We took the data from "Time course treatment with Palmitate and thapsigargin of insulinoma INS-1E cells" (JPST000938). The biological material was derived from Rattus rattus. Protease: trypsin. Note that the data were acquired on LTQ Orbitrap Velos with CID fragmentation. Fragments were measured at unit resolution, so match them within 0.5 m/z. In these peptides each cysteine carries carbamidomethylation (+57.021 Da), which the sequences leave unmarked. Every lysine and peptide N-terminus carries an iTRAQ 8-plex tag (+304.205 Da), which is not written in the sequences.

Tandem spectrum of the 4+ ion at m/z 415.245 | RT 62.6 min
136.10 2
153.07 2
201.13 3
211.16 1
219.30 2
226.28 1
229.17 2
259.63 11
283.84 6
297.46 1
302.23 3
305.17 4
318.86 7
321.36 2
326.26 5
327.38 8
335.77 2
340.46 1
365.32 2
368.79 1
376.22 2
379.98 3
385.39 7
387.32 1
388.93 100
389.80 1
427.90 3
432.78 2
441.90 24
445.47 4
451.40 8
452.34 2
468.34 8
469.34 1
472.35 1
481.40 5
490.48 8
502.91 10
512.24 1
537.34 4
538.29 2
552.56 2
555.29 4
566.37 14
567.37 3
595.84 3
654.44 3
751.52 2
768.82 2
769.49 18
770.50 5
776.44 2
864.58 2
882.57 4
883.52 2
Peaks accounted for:
| m/z | ion |
|---|---|
| 451.40 | y1 +K |
| 566.37 | y2 +D |
| 283.84 | y2++ |
| 388.93 | y4++ +PL |
| 445.47 | y5++ +I |
| 502.91 | y6++ +D |
| 468.34 | b1 +Y |
| 555.29 | b2 +S |
| 654.44 | b3 +V |
| 769.49 | b4 +D |
| 385.39 | b4++ |
| 882.57 | b5 +I |
| 441.90 | b5++ |
| 490.48 | b6++ +P |
| 379.98 | y4-H2O++ |
| 537.34 | b2-H2O |
| 432.78 | b5-H2O++ |
| 481.40 | b6-H2O++ |
| 136.10 | imm(Y) |
| 452.34 | y1 iso1 |
| 469.34 | b1 iso1 |
| 538.29 | b2-H2O iso1 |
| 567.37 | y2 iso1 |
| 770.50 | b4 iso1 |
| 883.52 | b5 iso1 |
Possible sequences:
1. YSVDIPLDK: 99%
Molecular formula: C62[13C]14H124N16[15N]2O22; Calculated monoisotopic mass: 1656.9548 Da; Share of listed intensity explained: 76%; Order taken from the database: none